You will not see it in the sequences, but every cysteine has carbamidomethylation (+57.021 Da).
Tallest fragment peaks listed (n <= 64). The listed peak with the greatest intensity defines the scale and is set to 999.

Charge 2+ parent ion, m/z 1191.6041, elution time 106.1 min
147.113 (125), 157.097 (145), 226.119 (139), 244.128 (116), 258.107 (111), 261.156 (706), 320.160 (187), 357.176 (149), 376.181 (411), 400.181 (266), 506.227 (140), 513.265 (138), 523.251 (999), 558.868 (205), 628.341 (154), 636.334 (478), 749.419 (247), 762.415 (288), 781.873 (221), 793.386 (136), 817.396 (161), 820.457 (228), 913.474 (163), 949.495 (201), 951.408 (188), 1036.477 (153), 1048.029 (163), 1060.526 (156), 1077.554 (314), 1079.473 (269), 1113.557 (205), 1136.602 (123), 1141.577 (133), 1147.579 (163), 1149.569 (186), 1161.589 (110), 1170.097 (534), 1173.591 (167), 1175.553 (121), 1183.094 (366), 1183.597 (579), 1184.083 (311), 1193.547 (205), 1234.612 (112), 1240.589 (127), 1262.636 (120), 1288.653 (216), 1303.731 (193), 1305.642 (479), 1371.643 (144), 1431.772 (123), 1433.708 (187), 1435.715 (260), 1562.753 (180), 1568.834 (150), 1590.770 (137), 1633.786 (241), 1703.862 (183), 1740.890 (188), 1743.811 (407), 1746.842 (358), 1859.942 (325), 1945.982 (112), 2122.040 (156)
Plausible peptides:
1. [Carbamyl]-IDQLEGDHQLIQEALIFDNK 0.99
Mods: carbamylation on the N-terminus
Chemical formula: C104H164N28O36
Theoretical neutral mass: 2381.1863 Da
Precursor mass error: +3.1 ppm
Bond coverage: 16 of 19
Source protein: Alpha-actinin-1 (ACTN1, P12814)
Protein positions: 685-704
Residues whose order the peaks leave open: D2-Q3, G6-D7
Identified fragments: 523.251 (y4); 261.156 (y2); 1183.597 (prec-17^2 iso1); 1305.642 (b11); 636.334 (y5); 376.181 (y3); 1183.094 (prec-17^2); 1746.842 (b15); 1859.942 (b16); 1077.554 (y9); 1079.473 (b9); 400.181 (b3); 749.419 (y6); 1633.786 (b14); 820.457 (y7); 781.873 (b13^2); 1113.557 (y19^2); 949.495 (y8); 1303.731 (y11); 951.408 (b8); 1740.890 (y15); 1433.708 (b12); 1562.753 (b13); 817.396 (b14^2); 2122.040 (b18); 1060.526 (y9-17); 1568.834 (y13); 357.176 (internal-DQL); 157.097 (b1); 506.227 (y4-17); 513.265 (b4); 147.113 (y1); 1431.772 (y12); 244.128 (a2); 258.107 (internal-QE)

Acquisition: Origin (species): Homo sapiens. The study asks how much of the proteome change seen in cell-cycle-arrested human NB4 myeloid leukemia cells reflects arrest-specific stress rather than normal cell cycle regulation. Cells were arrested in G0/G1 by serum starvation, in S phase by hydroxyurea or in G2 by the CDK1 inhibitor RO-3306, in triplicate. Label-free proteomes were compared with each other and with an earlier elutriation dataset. Experimental condition: strain: NB4; material: cells; medium: RPMI-1640; method: label-free nanoLC-MS/MS, Q Exactive, Top10 HCD. The proteins had been digested by trypsin. Fragmentation = HCD.